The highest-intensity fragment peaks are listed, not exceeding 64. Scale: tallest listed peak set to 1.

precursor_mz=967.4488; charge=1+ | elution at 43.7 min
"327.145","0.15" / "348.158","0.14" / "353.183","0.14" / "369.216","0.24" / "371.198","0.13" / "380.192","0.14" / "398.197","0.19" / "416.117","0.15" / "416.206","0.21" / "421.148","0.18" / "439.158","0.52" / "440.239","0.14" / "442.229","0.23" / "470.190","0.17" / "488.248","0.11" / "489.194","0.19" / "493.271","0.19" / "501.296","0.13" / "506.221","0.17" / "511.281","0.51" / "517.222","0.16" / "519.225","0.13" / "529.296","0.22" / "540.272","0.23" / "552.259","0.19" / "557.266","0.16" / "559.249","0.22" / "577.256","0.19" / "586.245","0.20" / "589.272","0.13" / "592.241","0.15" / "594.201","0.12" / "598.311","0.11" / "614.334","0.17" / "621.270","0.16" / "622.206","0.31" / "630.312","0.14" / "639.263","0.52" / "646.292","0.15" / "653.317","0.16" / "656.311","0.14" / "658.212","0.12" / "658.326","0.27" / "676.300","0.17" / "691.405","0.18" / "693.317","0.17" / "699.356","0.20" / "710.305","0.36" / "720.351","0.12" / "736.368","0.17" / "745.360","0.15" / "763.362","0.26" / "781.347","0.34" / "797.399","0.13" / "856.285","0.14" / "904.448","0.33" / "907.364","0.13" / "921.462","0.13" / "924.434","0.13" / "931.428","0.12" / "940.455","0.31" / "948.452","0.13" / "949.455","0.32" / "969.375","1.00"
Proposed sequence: SVAASLM[+15.9949]SW (0.99)
Mods: oxidation on M7
Elemental formula: C42H66N10O14S
Precursor mass error: -6.8 ppm
Share of listed intensity explained: 39%
Bond coverage: 7 of 8
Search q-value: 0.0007
Source protein: Interferon alpha-inducible protein 6 (IFI6, P09912)
Order not fixed by the main ion series: S1-V2
Ion assignments:
SLM[+15.9949] internal: 348.158
b5-H2O: 398.197
b5: 416.206
y3-H2O: 421.148
y3: 439.158
y4-CH4SO: 488.248
a6: 501.296
b6-H2O: 511.281
b6: 529.296
y4: 552.259
y5-H2O: 621.270
y5: 639.263
b7-H2O: 658.326
b7: 676.300
b8-CH4SO: 699.356
y6: 710.305
b8-H2O: 745.360
b8: 763.362
y7: 781.347
precursor-H2O: 949.455

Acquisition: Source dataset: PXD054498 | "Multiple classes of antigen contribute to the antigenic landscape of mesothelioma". Organism: Homo sapiens. The sample: material: pleural effusion cells; clinical group: epithelioid malignant pleural mesothelioma; extract: HLA class I peptides (W6/32 immunoprecipitation). Digestion: none; peptides measured without protease treatment. The instrument was Bruker Daltonics timsTOF series.